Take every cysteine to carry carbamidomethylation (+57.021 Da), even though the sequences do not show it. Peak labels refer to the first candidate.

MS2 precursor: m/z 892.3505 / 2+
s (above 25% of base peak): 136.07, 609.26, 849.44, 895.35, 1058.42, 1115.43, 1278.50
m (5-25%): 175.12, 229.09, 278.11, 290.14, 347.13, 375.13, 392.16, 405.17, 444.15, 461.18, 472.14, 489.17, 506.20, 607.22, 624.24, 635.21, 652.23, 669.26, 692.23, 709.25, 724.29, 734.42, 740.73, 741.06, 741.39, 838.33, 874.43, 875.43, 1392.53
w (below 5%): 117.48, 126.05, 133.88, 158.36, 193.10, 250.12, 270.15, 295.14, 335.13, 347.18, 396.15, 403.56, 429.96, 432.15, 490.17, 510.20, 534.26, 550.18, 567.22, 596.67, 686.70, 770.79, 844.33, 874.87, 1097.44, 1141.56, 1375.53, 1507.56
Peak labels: 175.12 y1+ | 290.14 y2+ | 405.17 y3+ | 609.26 y5+ | 724.29 y6+ | 838.33 y7+ | 895.35 y8+ | 1058.42 y9+ | 1115.43 y10+ | 1278.50 y11+ | 1392.53 y12+ | 278.11 b3+ | 392.16 b4+ | 506.20 b5+ | 669.26 b6+ | 375.13 b4-NH3+ | 489.17 b5-NH3+ | 652.23 b6-NH3+ | 709.25 b7-NH3+ | 250.12 a3+ | 229.09 int NN | 335.13 int GYN | 136.07 imm(Y)
Call: GGYNNYGYGNDGFDDR
Estimated confidence: 0.99
Lower-ranked matches: -
Molecular formula: C76H98N22O29
Backbone bonds with an ion: 12 of 15
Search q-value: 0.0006
From protein: Heterogeneous nuclear ribonucleoprotein H3 (HNRNPH3, P31942)
Protein positions: 154-169
Species: Homo sapiens
Precursor neutral mass: 1782.686 Da
Peptide ends: one end was not made by the enzyme
Order not shown by the fragments: G1-Y3, G12-F13

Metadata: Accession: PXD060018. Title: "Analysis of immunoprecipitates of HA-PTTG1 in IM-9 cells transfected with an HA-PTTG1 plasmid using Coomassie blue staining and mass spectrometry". The sample originates from Homo sapiens. Sample details: strain: IM-9; material: cells; genotype: overexpression of HA-PTTG1; treatment: anti-HA immunoprecipitation (bait HA-PTTG1); extract: anti-HA agarose immunoprecipitate, SDS-PAGE gel bands. Proteins were subjected to digestion with trypsin. Fragmentation: HCD; instrument: LTQ Orbitrap.